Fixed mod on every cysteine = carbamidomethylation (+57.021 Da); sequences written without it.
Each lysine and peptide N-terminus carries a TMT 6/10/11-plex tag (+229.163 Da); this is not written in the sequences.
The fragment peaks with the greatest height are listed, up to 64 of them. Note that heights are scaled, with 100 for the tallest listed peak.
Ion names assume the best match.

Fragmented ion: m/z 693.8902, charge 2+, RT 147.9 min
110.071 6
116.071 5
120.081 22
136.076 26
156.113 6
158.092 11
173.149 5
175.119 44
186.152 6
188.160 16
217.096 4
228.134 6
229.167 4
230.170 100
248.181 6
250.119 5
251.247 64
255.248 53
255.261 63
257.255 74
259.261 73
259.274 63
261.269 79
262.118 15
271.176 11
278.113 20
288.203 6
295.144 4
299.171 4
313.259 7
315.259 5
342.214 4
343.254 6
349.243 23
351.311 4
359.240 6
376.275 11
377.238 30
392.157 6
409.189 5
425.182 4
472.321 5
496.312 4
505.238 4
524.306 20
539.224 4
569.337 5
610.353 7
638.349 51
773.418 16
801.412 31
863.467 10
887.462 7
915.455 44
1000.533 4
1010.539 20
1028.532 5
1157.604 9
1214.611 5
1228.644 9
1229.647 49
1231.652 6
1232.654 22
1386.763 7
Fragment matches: {"whole tag": 230.170, "b3": 638.349, "y1": 175.119, "b5": 915.455, "b4": 801.412, "b1": 377.238, "Y immonium": 136.076, "a1": 349.243, "F immonium": 120.081, "y8": 1010.539, "b2": 524.306, "a4": 773.418, "y1-NH3": 158.092, "y2-NH3": 271.176, "y7": 863.467, "parent": 1386.763, "a5": 887.462, "a3": 610.353, "y2": 288.203, "int(NYN)": 392.157, "y3": 359.240, "b6": 1028.532, "y4": 472.321, "y5-NH3": 569.337, "y3-NH3": 342.214, "a2": 496.312, "int(FNY)": 425.182, "int(NYNL)": 505.238, "int(NLA)": 299.171, "int(FNYN)": 539.224}
Suggested sequence: FFNYNLALR
Match probability: 99%
Other possibilities: nothing close
Calculated mass: 1385.7659 Da; Error: -0.0 ppm; Share of listed intensity explained: 43%; Bond coverage: 8 of 8; Protein's organism: Mytilus galloprovincialis; Order not fixed by the main ion series: none

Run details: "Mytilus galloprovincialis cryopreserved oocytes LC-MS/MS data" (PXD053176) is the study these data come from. The sample originates from Mytilus galloprovincialis. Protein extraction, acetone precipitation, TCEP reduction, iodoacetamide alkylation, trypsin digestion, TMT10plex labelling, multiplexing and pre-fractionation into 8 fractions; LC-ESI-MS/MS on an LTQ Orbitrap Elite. Sample conditions: material: oocytes; multiplexed conditions: seawater control, DMSO 1.5 M, ethylene glycol 1.5 M, each cryoprotectant with flash freezing or monitored slow freezing; fraction: 8. Peptides were produced with trypsin as the protease. Instrument for these spectra: LTQ Orbitrap Elite.